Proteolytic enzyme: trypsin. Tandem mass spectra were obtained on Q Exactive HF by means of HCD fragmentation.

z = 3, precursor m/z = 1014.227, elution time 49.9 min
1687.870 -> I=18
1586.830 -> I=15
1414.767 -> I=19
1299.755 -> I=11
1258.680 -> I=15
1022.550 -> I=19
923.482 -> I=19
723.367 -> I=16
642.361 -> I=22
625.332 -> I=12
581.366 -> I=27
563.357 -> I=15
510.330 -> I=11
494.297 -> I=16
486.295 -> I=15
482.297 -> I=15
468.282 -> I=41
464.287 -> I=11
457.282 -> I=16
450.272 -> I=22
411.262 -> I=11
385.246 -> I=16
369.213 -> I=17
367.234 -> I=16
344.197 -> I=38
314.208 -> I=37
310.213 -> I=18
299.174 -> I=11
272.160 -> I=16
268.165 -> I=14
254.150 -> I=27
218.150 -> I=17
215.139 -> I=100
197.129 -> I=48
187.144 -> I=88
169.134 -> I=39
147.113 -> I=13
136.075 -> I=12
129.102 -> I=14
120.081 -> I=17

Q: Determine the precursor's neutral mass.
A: Mass (neutral) 3039.659 Da, computed as (m/z − 1.00728) × 3.

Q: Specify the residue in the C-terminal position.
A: Lysine, i.e. K.

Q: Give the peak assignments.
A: b2 215.14; a2 187.14; b2-H2O 197.13; b5-H2O 468.28; int PVF 344.20; b3 314.21; int VAT-H2O 254.15; b6-H2O 581.37; int PVFLNA 642.36; y9 1022.55; y13 1414.77; y8 923.48; int LPV 310.21; y16 1687.87; Imm-F 120.08; y2 218.15; int LPVF 457.28; b4-H2O 367.23; b4 385.25; y4 494.30; y6 723.37; int VAT 272.16; b5 486.30; y11 1258.68; y15 1586.83; y1-H2O 129.10; y1 147.11; Imm-Y 136.08; int TLPV 411.26; int LNA 299.17

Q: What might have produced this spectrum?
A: TLVATLPVFLNALTGN(deam)GVHVVTVNDYLAK
Confidence: fairly high
Could also be: -

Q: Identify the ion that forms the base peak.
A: m/z: 215.139 | Ion: b2 | Description: the first 2 residues (TL), charge 1+

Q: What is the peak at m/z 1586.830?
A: Peak at m/z 1586.830, assigned y15: the last 15 residues (GNGVHVVTVNDYLAK), charge 1+.